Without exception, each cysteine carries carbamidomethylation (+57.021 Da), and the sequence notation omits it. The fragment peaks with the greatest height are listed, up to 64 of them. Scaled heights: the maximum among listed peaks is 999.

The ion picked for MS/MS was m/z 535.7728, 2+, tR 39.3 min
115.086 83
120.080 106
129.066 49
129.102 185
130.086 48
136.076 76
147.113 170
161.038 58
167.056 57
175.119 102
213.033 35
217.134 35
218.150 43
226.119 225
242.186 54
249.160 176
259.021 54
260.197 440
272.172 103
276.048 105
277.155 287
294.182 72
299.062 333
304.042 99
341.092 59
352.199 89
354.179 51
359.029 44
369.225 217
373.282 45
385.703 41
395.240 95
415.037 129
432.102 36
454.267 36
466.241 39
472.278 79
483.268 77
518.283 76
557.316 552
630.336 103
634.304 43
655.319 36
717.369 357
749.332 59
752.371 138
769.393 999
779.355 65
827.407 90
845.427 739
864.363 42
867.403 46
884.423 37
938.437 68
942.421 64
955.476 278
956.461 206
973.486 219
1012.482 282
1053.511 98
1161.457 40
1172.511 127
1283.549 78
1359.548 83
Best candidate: PQQSFNPPR
Match confidence: very strong
Not ruled out: none found
Elemental formula: C47H71N15O14
Theoretical neutral mass: 1069.5305 Da
Error: +0.5 ppm
Share of listed intensity explained: 33%
Cleavages seen: 8 of 8
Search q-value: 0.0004
Protein: Protein FAM154B (g.17427, A0A1B6FNK7)
Measured neutral mass: 1069.531 Da
Stretches of unproven order: none
Ions assigned:
  175.119 y1 +R
  272.172 y2 +P
  369.225 y3 +P
  483.268 y4 +N
  630.336 y5 +F
  717.369 y6 +S
  845.427 y7 +Q
  973.486 y8 +Q
  226.119 b2 +PQ
  354.179 b3 +Q
  352.199 y3-NH3
  466.241 y4-NH3
  955.476 y8-H2O
  956.461 y8-NH3
  120.080 imm F

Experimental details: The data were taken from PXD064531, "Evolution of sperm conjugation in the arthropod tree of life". Sample conditions: organism: Cuerna striata; material: spermatostyles (pooled from several males); extract: SDS-PAGE gel slice, in-gel tryptic digest; fraction: gel slice 3. Protein cleavage by trypsin. The peptides were measured on Orbitrap Fusion Lumos.